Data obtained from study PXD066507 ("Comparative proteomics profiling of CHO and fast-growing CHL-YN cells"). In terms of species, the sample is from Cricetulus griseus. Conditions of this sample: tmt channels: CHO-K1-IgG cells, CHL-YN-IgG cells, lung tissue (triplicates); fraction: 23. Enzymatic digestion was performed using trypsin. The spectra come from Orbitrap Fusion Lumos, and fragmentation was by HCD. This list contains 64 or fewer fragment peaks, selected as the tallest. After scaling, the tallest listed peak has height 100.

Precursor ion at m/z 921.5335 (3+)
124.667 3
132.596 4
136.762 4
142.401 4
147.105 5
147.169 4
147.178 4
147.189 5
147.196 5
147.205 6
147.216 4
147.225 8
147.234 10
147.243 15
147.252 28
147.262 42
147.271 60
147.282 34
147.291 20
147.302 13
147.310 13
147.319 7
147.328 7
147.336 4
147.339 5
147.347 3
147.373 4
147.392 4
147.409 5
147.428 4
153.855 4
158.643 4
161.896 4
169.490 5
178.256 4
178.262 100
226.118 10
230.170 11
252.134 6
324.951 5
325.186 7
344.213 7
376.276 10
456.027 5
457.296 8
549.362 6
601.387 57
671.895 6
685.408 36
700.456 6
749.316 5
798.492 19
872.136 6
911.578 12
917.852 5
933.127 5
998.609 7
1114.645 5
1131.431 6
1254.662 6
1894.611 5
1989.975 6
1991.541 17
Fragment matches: 601.39 (y3), 685.41 (b4), 798.49 (b5), 911.58 (b6), 230.17 (whole tag), 376.28 (y1), 457.30 (b2), 998.61 (b7), 325.19 (int PLN), 344.21 (b1), 252.13 (int PGP), 700.46 (y4)
Best hit: (+229.16)-NLLDLLSPQPTPGPLNYVPQK(+229.16)
Est. probability: 90%
Formula: C122[13C]8H210N28[15N]2O35
Calculated mass: 2761.5784 Da
Mass error: +0.1 ppm
Bonds covered: 9 of 20
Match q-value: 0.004
Neutral mass: 2761.579 Da
Residues the ladder does not order: L3-D4, P8-Y17, P19-Q20